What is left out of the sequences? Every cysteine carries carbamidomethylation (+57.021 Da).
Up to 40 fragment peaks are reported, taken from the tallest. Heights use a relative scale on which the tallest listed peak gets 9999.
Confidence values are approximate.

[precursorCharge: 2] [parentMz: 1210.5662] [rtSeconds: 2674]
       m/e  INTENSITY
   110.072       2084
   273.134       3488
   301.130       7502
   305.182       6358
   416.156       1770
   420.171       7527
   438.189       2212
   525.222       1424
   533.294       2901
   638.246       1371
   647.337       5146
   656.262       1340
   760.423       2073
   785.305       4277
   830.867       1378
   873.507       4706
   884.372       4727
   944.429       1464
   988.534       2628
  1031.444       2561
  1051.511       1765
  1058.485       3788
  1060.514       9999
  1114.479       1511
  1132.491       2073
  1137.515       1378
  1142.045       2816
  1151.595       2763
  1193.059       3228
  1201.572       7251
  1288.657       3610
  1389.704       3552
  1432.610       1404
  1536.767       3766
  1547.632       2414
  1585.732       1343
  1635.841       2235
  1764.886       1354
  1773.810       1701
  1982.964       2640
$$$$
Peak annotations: 110.072: immonium H; 273.134: a2; 301.130: b2; 305.182: y3; 416.156: int HYD; 438.189: b3; 525.222: b4; 533.294: y5; 638.246: b5-H2O; 647.337: y6; 656.262: b5; 760.423: y7; 785.305: b6; 830.867: b13 2+; 873.507: y8; 884.372: b7; 944.429: b15 2+; 988.534: y9; 1031.444: b8; 1051.511: y18-H2O 2+; 1058.485: b17 2+; 1060.514: y18 2+; 1114.479: b9-H2O; 1132.491: b9; 1137.515: b19 2+; 1142.045: y19 2+; 1151.595: y10; 1201.572: parent-H2O 2+; 1288.657: y11; 1389.704: y12; 1432.610: b11; 1536.767: y13; 1547.632: b12; 1635.841: y14; 1764.886: y15; 1773.810: b14; 1982.964: y17
Top candidate: HYHSMEVFTHYDLLNLN(deam)GTK, secure
PTMs: deamidation on N17; Monoisotopic mass: 2419.1267 Da; Mass error: -3.6 ppm; Explained intensity: 91%; Protein: Lysyl oxidase homolog 2 (LOXL2, Q9Y4K0); Organism: Homo sapiens; Measured neutral mass: 2419.118 Da; Stretches of unproven order: L16-N17, G18-T19

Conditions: The sample was prepared from Homo sapiens. The protease used was trypsin. MS/MS fragmentation: HCD.